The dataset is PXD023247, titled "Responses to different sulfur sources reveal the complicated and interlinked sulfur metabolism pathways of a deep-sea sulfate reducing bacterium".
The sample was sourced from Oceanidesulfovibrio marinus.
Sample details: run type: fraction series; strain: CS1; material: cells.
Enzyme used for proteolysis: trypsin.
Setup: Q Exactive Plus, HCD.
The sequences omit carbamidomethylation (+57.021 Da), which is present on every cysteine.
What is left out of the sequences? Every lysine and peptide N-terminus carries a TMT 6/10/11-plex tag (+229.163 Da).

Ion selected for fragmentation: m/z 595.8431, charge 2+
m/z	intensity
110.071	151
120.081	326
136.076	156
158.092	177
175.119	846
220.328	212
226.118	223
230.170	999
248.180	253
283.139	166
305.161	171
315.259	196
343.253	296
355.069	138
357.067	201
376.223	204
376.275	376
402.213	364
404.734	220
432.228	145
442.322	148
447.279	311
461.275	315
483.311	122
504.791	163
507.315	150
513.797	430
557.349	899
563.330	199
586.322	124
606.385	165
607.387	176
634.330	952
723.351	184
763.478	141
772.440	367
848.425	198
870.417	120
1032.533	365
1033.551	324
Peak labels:
y(1) +R	175.119
y(5)	634.330
y(7) +VD	848.425
b(1) +L	343.253
b(2) +V	442.322
b(3) +D	557.349
b(5) +SQ	772.440
y(1)-NH3	158.092
y(2)-NH3	305.161
y(3)-NH3	402.213
a(1)	315.259
internal QP	226.118
imm(F)	120.081
whole tag	230.170
Sequence: LVDSQPFR, firm
Mods: only the fixed ones | Chemical formula: C51[13C]4H88N13[15N]O15 | Calculated monoisotopic mass: 1189.6658 Da | Precursor error: +4.9 ppm | Matched intensity: 53% | Cleavages seen: 5 of 7 | Residues whose order the peaks leave open: S4-Q5, P6-F7